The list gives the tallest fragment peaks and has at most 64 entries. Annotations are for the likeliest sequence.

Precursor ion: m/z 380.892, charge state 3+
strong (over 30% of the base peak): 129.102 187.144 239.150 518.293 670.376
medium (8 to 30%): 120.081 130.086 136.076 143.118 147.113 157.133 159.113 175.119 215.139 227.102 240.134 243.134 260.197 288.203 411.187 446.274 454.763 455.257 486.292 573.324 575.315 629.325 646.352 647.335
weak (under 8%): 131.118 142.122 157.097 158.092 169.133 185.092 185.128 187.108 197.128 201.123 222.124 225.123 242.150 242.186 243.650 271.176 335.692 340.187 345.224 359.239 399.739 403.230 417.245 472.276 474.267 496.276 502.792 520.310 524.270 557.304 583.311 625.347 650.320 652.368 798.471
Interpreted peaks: y1+ at 147.113, y2+ at 260.197, y4+ at 486.292, y4++ at 243.650, y5+ at 573.324, y6+ at 670.376, y6++ at 335.692, y7+ at 798.471, y7++ at 399.739, y9++ at 520.310, b2+ at 215.139, y1-H2O+ at 129.102, y1-NH3+ at 130.086, y2-H2O+ at 242.186, y6-H2O+ at 652.368, y8-H2O++ at 454.763, y8-NH3++ at 455.257, b2-H2O+ at 197.128, a2+ at 187.144, PS-CO internal at 157.097, PS internal at 185.092, EL-H2O internal at 225.123, PE internal at 227.102, LQ internal at 242.150, EL internal at 243.134, PEL internal at 340.187, PSPE internal at 411.187, PSPEL internal at 524.270
Call: TLQKPSPELK
Confidence: confident
Elemental formula: C51H89N13O16
Theoretical neutral mass: 1139.6550 Da
Bonds covered: 8 of 9
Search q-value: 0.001
Specificity: one end was not made by the enzyme
Stretches of unproven order: P7-E8

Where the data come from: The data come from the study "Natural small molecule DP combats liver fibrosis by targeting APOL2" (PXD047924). In terms of species, the sample is from Homo sapiens. Experimental condition: strain: LX-2; material: hepatic stellate cell lysate (in vitro labeling); comparison: 10 µM DP-PT probe versus 10 µM DP-PT probe plus 50 µM DP. The proteins were cleaved with trypsin. Fragment spectra were generated by HCD and measured on Q Exactive.